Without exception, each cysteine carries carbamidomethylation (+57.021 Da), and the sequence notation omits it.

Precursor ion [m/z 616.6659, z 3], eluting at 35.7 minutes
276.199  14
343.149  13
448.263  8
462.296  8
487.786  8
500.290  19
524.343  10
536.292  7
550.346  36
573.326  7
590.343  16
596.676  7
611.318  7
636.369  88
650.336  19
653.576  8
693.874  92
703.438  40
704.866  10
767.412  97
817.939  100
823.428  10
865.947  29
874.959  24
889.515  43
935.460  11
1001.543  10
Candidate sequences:
#1 VNTFDGDFAQVLPLRR, strong, 90%
Modified residues: none
Calculated monoisotopic mass: 1846.9690 Da
Explained intensity: 63%
Cleavages seen: 6 of 15
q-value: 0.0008
Neutral mass: 1846.976 Da
Ion assignments:
276.199  14 n/a
343.149  13 n/a
448.263  8 n/a
462.296  8 n/a
487.786  8 n/a
500.290  19 n/a
524.343  10 n/a
536.292  7 n/a
550.346  36 y9^2
573.326  7 n/a
590.343  16 n/a
596.676  7 n/a
611.318  7 n/a
636.369  88 y11^2
650.336  19 n/a
653.576  8 n/a
693.874  92 y12^2
703.438  40 n/a
704.866  10 n/a
767.412  97 y13^2
817.939  100 y14^2
823.428  10 n/a
865.947  29 y15-H2O^2
874.959  24 y15^2
889.515  43 n/a
935.460  11 n/a
1001.543  10 n/a

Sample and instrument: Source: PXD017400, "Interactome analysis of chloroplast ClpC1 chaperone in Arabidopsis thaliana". The sample under study is from Arabidopsis thaliana. Sample details: material: rosette leaf, StrepTactin affinity eluate. The peptides come from proteins digested with trypsin. Note that the instrument was Q Exactive.